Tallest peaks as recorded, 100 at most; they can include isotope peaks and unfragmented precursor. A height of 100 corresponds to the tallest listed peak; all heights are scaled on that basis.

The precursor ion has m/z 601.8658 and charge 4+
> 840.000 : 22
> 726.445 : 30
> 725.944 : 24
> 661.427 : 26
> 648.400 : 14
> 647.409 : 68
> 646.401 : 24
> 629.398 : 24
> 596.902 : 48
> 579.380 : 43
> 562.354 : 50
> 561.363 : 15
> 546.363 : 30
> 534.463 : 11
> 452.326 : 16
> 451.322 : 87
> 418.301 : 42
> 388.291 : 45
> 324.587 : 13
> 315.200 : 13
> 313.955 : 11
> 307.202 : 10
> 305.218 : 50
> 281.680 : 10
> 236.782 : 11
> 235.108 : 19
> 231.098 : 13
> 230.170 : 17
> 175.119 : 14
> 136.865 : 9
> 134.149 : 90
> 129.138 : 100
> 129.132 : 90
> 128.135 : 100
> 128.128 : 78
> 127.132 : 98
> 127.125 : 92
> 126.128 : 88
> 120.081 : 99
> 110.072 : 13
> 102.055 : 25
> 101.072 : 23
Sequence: [+304.2071]-LQTLK[+304.2071]EELDFQK[+304.2071] 99%
Elemental formula: C91[13C]21H185N19[15N]6O31
Theoretical neutral mass: 2403.4195 Da
Error: +6.1 ppm
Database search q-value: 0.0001
Species: Mus musculus
Precursor neutral mass: 2403.434 Da
What each peak is: 129.14 is reporter, 128.14 is reporter, 120.08 is F immonium, 127.13 is reporter, 127.13 is reporter, 134.15 is reporter, 129.13 is reporter, 126.13 is reporter, 451.32 is y1, 128.13 is reporter, 647.41 is b3, 562.35 is y2-NH3, 305.22 is tag ion, 596.90 is b5(2+), 579.38 is y2, 418.30 is b1, 726.45 is y3, 546.36 is b2, 661.43 is b6(2+), 102.06 is E immonium, 629.40 is b3-H2O, 725.94 is b7(2+), 101.07 is Q immonium, 840.00 is b9(2+), 452.33 is y1 iso1, 281.68 is y2-NH3(2+)

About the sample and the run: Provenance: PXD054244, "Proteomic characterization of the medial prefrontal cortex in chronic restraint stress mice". The biological material was derived from Mus musculus. Digestion was done with trypsin. Data were collected on Orbitrap Fusion Lumos.